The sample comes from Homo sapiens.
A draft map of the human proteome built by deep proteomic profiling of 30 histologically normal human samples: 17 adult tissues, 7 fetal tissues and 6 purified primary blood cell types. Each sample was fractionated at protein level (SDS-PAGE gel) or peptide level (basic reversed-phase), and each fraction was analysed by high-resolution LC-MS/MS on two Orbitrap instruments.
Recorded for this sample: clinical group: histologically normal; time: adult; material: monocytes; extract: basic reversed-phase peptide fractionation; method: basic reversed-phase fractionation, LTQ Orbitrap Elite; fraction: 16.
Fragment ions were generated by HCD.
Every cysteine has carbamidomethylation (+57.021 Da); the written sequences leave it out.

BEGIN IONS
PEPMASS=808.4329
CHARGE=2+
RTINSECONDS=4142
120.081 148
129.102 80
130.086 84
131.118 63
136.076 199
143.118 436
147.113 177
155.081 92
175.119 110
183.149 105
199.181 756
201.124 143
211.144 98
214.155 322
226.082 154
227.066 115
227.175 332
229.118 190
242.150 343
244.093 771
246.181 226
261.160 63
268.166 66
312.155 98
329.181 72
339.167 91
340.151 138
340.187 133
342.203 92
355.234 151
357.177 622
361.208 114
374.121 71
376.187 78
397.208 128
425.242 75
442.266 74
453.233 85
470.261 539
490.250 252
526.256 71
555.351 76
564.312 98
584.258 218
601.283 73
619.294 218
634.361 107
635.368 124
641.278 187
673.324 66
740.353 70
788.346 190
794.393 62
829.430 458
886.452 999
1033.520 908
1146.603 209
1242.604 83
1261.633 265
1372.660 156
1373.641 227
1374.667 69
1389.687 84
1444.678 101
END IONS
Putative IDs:
* LLQDIFGPLEEDVK [0.99]
Error: +0.5 ppm; Matched intensity: 76%; Organism: Homo sapiens
Fragment assignments:
- y1+, 147.113
- y2+, 246.181
- y3+, 361.208
- y4+, 490.250
- y5+, 619.294
- y7+, 829.430
- y8+, 886.452
- y9+, 1033.520
- y10+, 1146.603
- y11+, 1261.633
- y12+, 1389.687
- b2+, 227.175
- b3+, 355.234
- b4+, 470.261
- y1-H2O+, 129.102
- y1-NH3+, 130.086
- y5-H2O+, 601.283
- y12-NH3+, 1372.660
- b4-NH3+, 453.233
- a2+, 199.181
- a4+, 442.266
- internal-GP, 155.081
- internal-PL-CO, 183.149
- internal-DI-CO, 201.124
- internal-PL, 211.144
- internal-LQ-CO, 214.155
- internal-DI, 229.118
- internal-LQ, 242.150
- internal-QD, 244.093
- internal-IF, 261.160
- internal-GPL, 268.166
- internal-PLE, 340.187
- internal-LQD, 357.177
- internal-EED, 374.121
- internal-DIF, 376.187
- internal-GPLE, 397.208
- internal-PLEED, 584.258
- immonium F, 120.081